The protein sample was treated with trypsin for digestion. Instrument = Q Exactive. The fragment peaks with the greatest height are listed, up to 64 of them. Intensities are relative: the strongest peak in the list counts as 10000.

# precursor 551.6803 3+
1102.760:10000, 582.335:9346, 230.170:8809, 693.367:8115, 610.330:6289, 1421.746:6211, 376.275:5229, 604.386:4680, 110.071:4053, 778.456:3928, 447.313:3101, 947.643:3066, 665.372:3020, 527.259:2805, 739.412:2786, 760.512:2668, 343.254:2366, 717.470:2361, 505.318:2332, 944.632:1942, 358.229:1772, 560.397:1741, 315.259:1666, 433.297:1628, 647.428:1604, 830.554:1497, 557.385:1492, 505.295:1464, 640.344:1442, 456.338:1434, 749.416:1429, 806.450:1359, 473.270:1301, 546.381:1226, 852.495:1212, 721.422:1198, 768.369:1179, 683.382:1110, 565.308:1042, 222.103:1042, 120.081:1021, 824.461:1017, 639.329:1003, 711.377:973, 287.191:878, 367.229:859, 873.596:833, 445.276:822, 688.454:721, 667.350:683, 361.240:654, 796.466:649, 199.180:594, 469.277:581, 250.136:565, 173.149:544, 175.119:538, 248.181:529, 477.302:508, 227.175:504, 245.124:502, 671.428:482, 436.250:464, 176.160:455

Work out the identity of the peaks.
230.17 (cleaved tag), 376.28 (y1), 110.07 (immonium H), 447.31 (y2), 527.26 (b2), 739.41 (b4), 560.40 (y3), 640.34 (b3), 852.50 (b5), 367.23 (b1), 688.45 (y4), 671.43 (y4-NH3)

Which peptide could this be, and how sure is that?
#1 (+229.16)-HC(+57.02)IVLLQIAK(+229.16) [high, 99%]

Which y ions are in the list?
y1, y2, y3 and y4.

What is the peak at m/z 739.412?
m/z 739.412 corresponds to b4, i.e. the first 4 residues (HCIV), charge 1+.

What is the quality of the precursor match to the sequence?
The error is -1.4 ppm relative to the theoretical m/z of 551.6810.

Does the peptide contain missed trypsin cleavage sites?
There are none.